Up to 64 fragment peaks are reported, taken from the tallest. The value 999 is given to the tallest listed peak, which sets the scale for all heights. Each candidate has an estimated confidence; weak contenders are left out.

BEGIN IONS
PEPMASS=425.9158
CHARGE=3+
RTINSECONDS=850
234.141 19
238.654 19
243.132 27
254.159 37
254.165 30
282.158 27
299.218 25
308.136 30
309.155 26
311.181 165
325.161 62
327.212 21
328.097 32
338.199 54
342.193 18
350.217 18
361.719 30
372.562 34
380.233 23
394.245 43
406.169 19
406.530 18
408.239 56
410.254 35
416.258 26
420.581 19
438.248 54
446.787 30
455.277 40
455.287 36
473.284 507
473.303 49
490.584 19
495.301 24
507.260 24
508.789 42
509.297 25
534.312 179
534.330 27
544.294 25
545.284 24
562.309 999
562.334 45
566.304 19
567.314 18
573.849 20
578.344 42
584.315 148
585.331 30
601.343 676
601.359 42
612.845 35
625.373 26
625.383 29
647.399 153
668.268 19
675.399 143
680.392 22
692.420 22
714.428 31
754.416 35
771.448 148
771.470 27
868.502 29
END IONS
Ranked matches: {"RPGPPGLQGRLQ": "firm, 99%"}
Elemental formula: C55H94N20O15
Calculated mass: 1274.7208 Da
Error: +3.8 ppm
From protein: Hypocretin neuropeptide precursor (Hcrt, O55241)
Location: 69-80
Taxon: Mus musculus
Measured neutral mass: 1274.726 Da
Residues whose order the peaks leave open: R1-P2, L11-Q12
What each peak is:
- y(3), 416.258
- y(4), 473.284
- y(5), 601.343
- y(6), 714.428
- y(7), 771.448
- y(8), 868.502
- b(2), 254.159
- b(3), 311.181
- b(4), 408.239
- b(6), 562.309
- b(7), 675.399
- b(7)(2+), 338.199
- b(10)(2+), 508.789
- y(2)-17, 243.132
- y(5)-17, 584.315
- y(7)-17, 754.416
- b(6)-18, 544.294
- b(6)-17, 545.284
- a(6), 534.312
- a(7), 647.399
- internal GPPG, 309.155
- internal GRL, 327.212

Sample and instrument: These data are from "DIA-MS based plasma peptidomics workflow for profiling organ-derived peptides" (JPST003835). The material is from Mus musculus. Data were acquired on peptides that had not been treated with a protease. Run on timsTOF HT.